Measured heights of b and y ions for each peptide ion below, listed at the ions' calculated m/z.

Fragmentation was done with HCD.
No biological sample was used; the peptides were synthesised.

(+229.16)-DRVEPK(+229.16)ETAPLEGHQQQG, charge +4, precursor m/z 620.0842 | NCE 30
[204.098,538] = y2,
[251.153,230] = b2 2+,
[332.156,307] = y3,
[345.197,77] = b1,
[365.208,768] = b4 2+,
[438.259,384] = b7 3+,
[460.215,154] = y4,
[471.942,307] = b8 3+,
[495.621,538] = b9 3+,
[497.241,154] = y9 2+,
[527.972,384] = b10 3+,
[565.666,384] = b11 3+,
[608.680,845] = b12 3+,
[627.688,999] = b13 3+,
[654.295,154] = y6,
[656.885,154] = b7 2+,
[673.374,845] = b14 3+,
[707.409,615] = b8 2+,
[716.060,461] = b15 3+,
[742.927,461] = b9 2+,
[758.746,77] = b16 3+,
[847.996,154] = b11 2+,
[874.960,77] = y14 2+,
[896.422,77] = y8,
[912.517,154] = b12 2+,
[941.028,461] = b13 2+,
[993.475,77] = y9

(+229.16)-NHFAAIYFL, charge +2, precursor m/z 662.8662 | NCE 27
[279.170,220] = y2,
[350.192,120] = b4 2+,
[385.711,989] = b5 2+,
[442.253,999] = b6 2+,
[481.272,20] = b2,
[523.785,480] = b7 2+,
[597.319,60] = b8 2+,
[628.340,20] = b3,
[699.378,30] = b4,
[770.415,90] = b5,
[883.499,160] = b6,
[1046.562,80] = b7

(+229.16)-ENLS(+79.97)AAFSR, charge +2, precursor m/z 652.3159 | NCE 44
[175.119,999] = y1,
[262.151,260] = y2,
[359.213,549] = b1,
[409.219,160] = y3,
[473.256,539] = b2,
[480.257,130] = y4,
[551.294,150] = y5,
[586.340,170] = b3

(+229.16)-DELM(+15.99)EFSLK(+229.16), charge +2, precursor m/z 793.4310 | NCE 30
[345.197,519] = b1,
[376.276,999] = y1,
[474.240,629] = b2,
[489.360,330] = y2,
[576.392,420] = y3,
[587.324,490] = b3,
[723.460,480] = y4,
[734.359,120] = b4,
[852.503,310] = y5,
[863.402,170] = b5,
[999.538,110] = y6,
[1010.470,130] = b6,
[1097.502,100] = b7,
[1112.622,100] = y7,
[1210.586,100] = b8,
[1241.665,90] = y8

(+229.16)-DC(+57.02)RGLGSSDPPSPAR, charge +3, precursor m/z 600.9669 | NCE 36
[175.119,60] = y1,
[312.677,30] = y6 2+,
[331.168,20] = b3 2+,
[343.209,10] = y3,
[345.197,80] = b1,
[430.241,10] = y4,
[527.294,40] = y5,
[531.764,20] = b8 2+,
[589.277,999] = b9 2+,
[624.346,729] = y6,
[637.803,20] = b10 2+,
[728.852,20] = y14 2+,
[729.846,30] = b12 2+,
[1177.547,20] = b9

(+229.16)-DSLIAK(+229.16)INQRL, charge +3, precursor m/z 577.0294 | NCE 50
[132.102,30] = y1,
[288.203,70] = y2,
[345.197,689] = b1,
[416.262,70] = y3,
[432.229,919] = b2,
[530.305,130] = y4,
[536.345,60] = y7 2+,
[543.850,410] = b6 2+,
[545.313,999] = b3,
[592.887,30] = y8 2+,
[600.392,30] = b7 2+,
[643.389,70] = y5,
[657.413,110] = b8 2+,
[658.397,509] = b4,
[721.443,40] = b9 2+,
[729.434,390] = b5,
[1071.684,50] = y7

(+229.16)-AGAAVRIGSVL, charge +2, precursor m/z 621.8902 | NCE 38
[132.102,100] = y1,
[231.170,390] = y2,
[301.207,759] = b1,
[318.202,30] = y3,
[358.229,230] = b2,
[375.224,30] = y4,
[378.240,899] = b6 2+,
[429.266,380] = b3,
[434.782,70] = b7 2+,
[463.293,140] = b8 2+,
[488.308,60] = y5,
[500.303,999] = b4,
[506.809,589] = b9 2+,
[556.343,579] = b10 2+,
[599.371,629] = b5,
[644.409,100] = y6,
[743.477,90] = y7,
[755.473,40] = b6,
[814.515,160] = y8,
[885.552,110] = y9,
[942.573,579] = y10,
[1012.610,30] = b9,
[1111.678,10] = b10

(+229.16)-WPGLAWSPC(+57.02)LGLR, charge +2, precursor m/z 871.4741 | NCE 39
[175.119,160] = y1,
[288.203,10] = y2,
[345.224,30] = y3,
[416.250,999] = b1,
[458.309,40] = y4,
[513.302,30] = b2,
[570.324,70] = b3,
[663.853,30] = y12 2+,
[683.408,110] = b4,
[715.392,150] = y6,
[754.445,140] = b5,
[802.424,150] = y7,
[940.524,60] = b6,
[988.503,130] = y8,
[1027.556,90] = b7,
[1059.540,110] = y9,
[1172.625,30] = y10,
[1229.646,70] = y11,
[1284.640,10] = b9,
[1326.699,669] = y12,
[1454.745,10] = b11

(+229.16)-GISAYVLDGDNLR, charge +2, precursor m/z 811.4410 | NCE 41
[175.119,539] = y1,
[287.192,450] = b1,
[288.203,120] = y2,
[400.276,240] = b2,
[402.246,629] = y3,
[487.308,320] = b3,
[517.273,30] = y4,
[558.345,460] = b4,
[574.294,999] = y5,
[689.321,310] = y6,
[721.408,569] = b5,
[802.405,30] = y7,
[820.477,260] = b6,
[901.474,20] = y8,
[933.561,60] = b7,
[1048.588,60] = b8,
[1064.537,20] = y9,
[1222.606,30] = y11

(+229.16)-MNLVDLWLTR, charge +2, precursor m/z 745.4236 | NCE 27
[175.119,220] = y1,
[276.167,40] = y2,
[361.211,200] = b1,
[389.251,40] = y3,
[475.254,60] = b2,
[575.330,30] = y4,
[588.338,90] = b3,
[687.406,90] = b4,
[688.414,999] = y5,
[802.433,869] = b5,
[803.441,250] = y6,
[902.509,60] = y7,
[915.517,100] = b6,
[1015.594,30] = y8,
[1101.596,60] = b7,
[1129.636,70] = y9,
[1214.681,40] = b8,
[1315.728,40] = b9

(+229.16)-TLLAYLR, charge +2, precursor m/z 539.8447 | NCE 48
[175.119,999] = y1,
[288.203,120] = y2,
[331.218,470] = b1,
[444.302,799] = b2,
[451.266,80] = y3,
[522.303,110] = y4,
[557.386,939] = b3,
[628.423,719] = b4,
[635.388,90] = y5,
[748.472,70] = y6,
[791.486,60] = b5

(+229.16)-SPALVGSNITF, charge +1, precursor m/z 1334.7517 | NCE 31
[317.202,350] = b1,
[485.292,390] = b3,
[598.376,999] = b4,
[697.445,819] = b5,
[737.383,20] = y7,
[754.466,260] = b6,
[841.498,240] = b7,
[955.541,719] = b8,
[1018.557,110] = y10,
[1068.625,370] = b9,
[1169.673,180] = b10

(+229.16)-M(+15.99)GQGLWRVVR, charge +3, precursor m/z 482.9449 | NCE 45
[175.119,999] = y1,
[265.182,20] = y4 2+,
[274.187,150] = y2,
[358.222,60] = y5 2+,
[373.256,280] = y3,
[377.206,30] = b1,
[414.764,20] = y6 2+,
[434.227,30] = b2,
[443.275,40] = y7 2+,
[507.304,40] = y8 2+,
[529.357,10] = y4,
[535.815,240] = y9 2+,
[619.307,30] = b4,
[715.436,20] = y5,
[885.542,20] = y7,
[1070.622,20] = y9